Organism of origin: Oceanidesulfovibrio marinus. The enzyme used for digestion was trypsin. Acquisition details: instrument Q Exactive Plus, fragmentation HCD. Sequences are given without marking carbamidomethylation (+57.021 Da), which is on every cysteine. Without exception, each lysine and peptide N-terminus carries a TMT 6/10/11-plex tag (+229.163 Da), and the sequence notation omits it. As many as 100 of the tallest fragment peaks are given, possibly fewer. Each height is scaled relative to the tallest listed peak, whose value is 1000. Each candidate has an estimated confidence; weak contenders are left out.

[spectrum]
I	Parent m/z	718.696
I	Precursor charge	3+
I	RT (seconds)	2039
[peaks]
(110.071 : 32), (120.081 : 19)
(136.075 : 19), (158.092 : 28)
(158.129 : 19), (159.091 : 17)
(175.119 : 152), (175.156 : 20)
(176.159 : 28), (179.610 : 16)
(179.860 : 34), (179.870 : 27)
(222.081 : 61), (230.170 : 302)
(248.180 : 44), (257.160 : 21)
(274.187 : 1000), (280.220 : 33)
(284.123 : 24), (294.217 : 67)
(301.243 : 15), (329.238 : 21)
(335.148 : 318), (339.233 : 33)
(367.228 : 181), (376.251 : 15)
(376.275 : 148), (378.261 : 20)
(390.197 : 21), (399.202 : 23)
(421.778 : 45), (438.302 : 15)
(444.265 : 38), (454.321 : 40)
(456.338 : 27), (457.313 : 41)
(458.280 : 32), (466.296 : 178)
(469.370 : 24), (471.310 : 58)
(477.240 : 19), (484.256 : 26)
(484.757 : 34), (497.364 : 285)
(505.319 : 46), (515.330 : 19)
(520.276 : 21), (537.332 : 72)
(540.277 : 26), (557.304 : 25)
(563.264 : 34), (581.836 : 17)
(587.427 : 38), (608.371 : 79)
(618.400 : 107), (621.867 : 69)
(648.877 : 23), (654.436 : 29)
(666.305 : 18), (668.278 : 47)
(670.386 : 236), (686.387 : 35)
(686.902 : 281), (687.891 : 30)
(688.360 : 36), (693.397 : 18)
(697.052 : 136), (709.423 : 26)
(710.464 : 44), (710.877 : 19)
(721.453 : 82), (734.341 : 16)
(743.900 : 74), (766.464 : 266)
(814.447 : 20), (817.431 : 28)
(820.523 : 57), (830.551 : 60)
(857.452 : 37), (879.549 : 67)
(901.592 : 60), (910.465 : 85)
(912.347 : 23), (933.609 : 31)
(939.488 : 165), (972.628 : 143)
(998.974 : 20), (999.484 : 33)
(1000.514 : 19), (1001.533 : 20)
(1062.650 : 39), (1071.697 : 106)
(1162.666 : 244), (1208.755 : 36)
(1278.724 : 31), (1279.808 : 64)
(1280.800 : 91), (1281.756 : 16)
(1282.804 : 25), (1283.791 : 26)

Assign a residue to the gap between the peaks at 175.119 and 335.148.
Gap of 160.029 observed, consistent with residue mass 160.031 for cysteine (C) with carbamidomethylation.

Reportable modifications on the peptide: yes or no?
No reportable modification.

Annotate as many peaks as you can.
y(1)+ +R at 175.119, y(2)+ +C at 335.148, y(5)+ +FAD at 668.278, y(7)+ +ED at 912.347, b(1)+ +K at 587.427, b(1)++ at 294.217, b(3)++ +PA at 378.261, b(4)++ +S at 421.778, b(5)++ +V at 471.310, b(7)++ +WD at 621.867, b(8)++ +E at 686.387, b(9)++ +D at 743.900, b(10)++ +F at 817.431, b(12)++ +AD at 910.465, y(1)-NH3+ at 158.092, imm F at 120.081, imm W at 159.091, intact tag at 230.170

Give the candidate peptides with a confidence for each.
KPASVWDEDFADCR (near certain, 99%)